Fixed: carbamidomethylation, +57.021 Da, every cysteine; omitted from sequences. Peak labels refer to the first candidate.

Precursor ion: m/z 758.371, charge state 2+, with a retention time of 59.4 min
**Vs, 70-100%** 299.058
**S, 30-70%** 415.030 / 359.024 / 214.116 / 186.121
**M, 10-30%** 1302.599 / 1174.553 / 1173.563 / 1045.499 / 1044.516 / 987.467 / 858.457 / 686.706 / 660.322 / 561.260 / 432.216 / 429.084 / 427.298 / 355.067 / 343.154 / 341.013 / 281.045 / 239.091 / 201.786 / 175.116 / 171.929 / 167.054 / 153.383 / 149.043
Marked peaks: {"y1 +R": 175.116, "y3 +EQ": 432.216, "y4 +E": 561.260, "y5 +V": 660.322, "y7 +VV": 858.457, "y9 +GE": 1044.516, "y10 +E": 1173.563, "y11 +E": 1302.599, "b2 +NV": 214.116, "b3 +E": 343.154, "a2": 186.121}
Peptide call: NVEEGEVVVEEQR - high
Modifications: none
Elemental formula: C62H102N18O26
Calculated mass: 1514.7213 Da
Matched intensity: 38%
Residues whose order the peaks leave open: N1-V2, G5-E6, E11-Q12

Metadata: RNA-centric pull-down of plant proteins with RNA fragment baits; proteomic LC-MS/MS on an Orbitrap Exploris 480. Recorded for this sample: organism: Nicotiana benthamiana. Cleavage enzyme: trypsin. Mass spectrometer: Orbitrap Exploris 480. Fragmentation method: HCD.